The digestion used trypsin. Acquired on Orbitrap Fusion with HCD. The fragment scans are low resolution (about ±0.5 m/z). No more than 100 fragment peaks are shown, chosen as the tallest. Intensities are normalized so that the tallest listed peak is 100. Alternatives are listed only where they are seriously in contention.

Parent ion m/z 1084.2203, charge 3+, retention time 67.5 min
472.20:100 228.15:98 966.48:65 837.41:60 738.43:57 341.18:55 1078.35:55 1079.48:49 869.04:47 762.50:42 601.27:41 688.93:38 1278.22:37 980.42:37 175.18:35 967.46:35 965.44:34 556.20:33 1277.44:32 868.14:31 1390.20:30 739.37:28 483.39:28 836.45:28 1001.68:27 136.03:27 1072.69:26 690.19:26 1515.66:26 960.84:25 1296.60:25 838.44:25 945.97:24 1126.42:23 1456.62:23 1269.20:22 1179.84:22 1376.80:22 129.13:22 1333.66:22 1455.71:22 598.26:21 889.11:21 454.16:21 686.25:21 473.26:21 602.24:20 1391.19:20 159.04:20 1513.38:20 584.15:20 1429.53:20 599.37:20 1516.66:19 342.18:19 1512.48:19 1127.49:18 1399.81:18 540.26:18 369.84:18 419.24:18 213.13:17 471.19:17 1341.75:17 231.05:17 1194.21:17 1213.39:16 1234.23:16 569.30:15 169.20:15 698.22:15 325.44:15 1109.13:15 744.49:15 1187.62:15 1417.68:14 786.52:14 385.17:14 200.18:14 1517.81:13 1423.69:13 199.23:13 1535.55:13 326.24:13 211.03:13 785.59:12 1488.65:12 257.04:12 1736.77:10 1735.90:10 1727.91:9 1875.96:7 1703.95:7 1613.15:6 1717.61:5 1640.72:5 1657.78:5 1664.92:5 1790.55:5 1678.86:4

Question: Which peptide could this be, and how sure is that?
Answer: VQIIDQPVKYTTEPDGSNWLEVHEPLSR
Certainty: 99%

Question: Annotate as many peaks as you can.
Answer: {"136.03": "Y immonium", "159.04": "W immonium", "175.18": "y1", "200.18": "a2", "211.03": "b2-NH3", "228.15": "b2", "341.18": "b3", "369.84": "y6^2", "419.24": "y7^2", "454.16": "b4 or y4-H2O", "472.20": "y4", "473.26": "y4+i", "540.26": "y9^2", "569.30": "b5", "601.27": "y5", "602.24": "y5+i", "738.43": "y6", "739.37": "y6+i", "762.50": "y13^2", "837.41": "y7", "838.44": "y7+i", "868.14": "y15^2", "966.48": "y8", "967.46": "y8+i", "1078.35": "parent-H2O^3", "1179.84": "y20^2", "1277.44": "y22^2", "1341.75": "y23^2", "1390.20": "b24^2", "1455.71": "y25^2", "1512.48": "y26^2", "1515.66": "b13", "1516.66": "b13+i", "1727.91": "b15", "1735.90": "y15", "1736.77": "y15+i"}